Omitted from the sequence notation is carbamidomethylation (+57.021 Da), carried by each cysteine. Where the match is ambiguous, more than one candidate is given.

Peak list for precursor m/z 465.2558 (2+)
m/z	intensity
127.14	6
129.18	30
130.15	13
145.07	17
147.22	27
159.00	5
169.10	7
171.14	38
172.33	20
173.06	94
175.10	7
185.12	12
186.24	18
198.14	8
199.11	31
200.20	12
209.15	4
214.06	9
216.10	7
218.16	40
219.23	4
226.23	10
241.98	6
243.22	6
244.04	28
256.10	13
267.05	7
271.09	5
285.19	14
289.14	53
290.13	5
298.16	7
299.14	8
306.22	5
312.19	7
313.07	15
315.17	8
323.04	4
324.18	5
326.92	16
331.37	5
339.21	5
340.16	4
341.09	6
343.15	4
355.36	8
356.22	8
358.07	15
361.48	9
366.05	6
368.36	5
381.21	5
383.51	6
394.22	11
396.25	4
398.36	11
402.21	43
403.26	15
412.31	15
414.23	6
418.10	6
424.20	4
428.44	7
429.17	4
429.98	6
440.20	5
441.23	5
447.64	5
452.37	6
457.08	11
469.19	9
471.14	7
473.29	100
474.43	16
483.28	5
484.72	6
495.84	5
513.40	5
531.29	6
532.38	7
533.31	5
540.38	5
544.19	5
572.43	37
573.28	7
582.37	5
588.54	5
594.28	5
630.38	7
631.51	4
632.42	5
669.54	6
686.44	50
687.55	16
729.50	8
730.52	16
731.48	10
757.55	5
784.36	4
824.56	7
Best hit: DGANVAIAAK
Confidence: confident
Not ruled out: none
Modifications: none
Monoisotopic mass: 928.4978 Da
Error: -0.8 ppm
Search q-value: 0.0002
Observed mass: 928.497 Da
Interpreted peaks: 129.18 [y1-H2O], 145.07 [a2], 147.22 [y1], 173.06 [b2], 216.10 [a3], 218.16 [y2], 244.04 [b3], 289.14 [y3], 341.09 [b4-NH3], 358.07 [b4], 402.21 [y4], 403.26 [y4 13C], 440.20 [b5-NH3], 473.29 [y5], 474.43 [y5 13C], 572.43 [y6], 573.28 [y6 13C], 686.44 [y7], 687.55 [y7 13C], 757.55 [y8]

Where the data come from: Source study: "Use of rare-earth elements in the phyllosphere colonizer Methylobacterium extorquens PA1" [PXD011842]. The sample originates from Methylorubrum extorquens PA1. Recorded for this sample: strain: PA1; material: bacterial cells. Cleavage enzyme: trypsin. Fragmentation by HCD; spectra measured on Orbitrap Fusion. Fragments were measured at unit resolution, so match them within 0.5 m/z.